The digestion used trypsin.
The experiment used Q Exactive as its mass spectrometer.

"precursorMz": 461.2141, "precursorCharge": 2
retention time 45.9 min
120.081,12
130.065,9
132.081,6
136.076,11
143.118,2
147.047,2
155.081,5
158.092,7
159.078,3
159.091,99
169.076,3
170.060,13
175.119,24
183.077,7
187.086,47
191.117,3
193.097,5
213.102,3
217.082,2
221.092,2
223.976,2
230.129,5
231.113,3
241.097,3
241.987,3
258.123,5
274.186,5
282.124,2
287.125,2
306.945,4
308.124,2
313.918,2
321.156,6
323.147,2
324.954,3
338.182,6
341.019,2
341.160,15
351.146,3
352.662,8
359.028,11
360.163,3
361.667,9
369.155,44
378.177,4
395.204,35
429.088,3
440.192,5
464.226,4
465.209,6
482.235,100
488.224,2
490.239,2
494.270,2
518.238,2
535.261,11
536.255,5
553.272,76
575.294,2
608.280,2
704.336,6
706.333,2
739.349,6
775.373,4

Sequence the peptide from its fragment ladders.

For the precursor at m/z 461.2141 in charge state 2+, the neutral mass is 920.414 Da.

y ladder, starting at 19.018 for water plus a proton, read from the C-terminus:
y1 175.119: +156.101 = R
y2 338.182: +163.063 = Y
y3 395.204: +57.022 = G
y4 482.235: +87.031 = S
y5 553.272: +71.037 = A
y6 739.349: +186.077 = W
From the last y ion to the whole peptide (MH+): 182.07 = a gap, left open

b ions: N-terminus first, starting mass one proton (1.007):
b ion 183.077: +182.070 = a gap, left open
b ion 369.155: +186.078 = W
b ion 440.192: +71.037 = A

Result: [gap 182.070]WASGYR, incomplete where a mass is shown.

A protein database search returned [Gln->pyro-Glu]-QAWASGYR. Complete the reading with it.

182.070: [Gln->pyro-Glu]-QA, 182.069 by calculation
The peptide's calculated mass is 920.414 Da.

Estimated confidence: 0.99
What each peak is: 482.235 (y4+); 159.091 (Imm-W); 553.272 (y5+); 369.155 (b3+); 395.204 (y3+); 175.119 (y1+); 341.160 (a3+); 535.261 (y5-H2O+); 136.076 (Imm-Y); 361.667 (y6-NH3++); 158.092 (y1-NH3+); 183.077 (b2+); 321.156 (y2-NH3+); 338.182 (y2+); 739.349 (y6+); 465.209 (y4-NH3+); 258.123 (AW internal); 536.255 (y5-H2O+ iso1); 155.081 (a2+); 440.192 (b4+); 230.129 (AW-CO internal); 193.097 (GY-CO internal); 378.177 (y3-NH3+); 464.226 (y4-H2O+); 159.078 (AS internal); 351.146 (b3-H2O+); 221.092 (GY internal); 308.124 (SGY internal)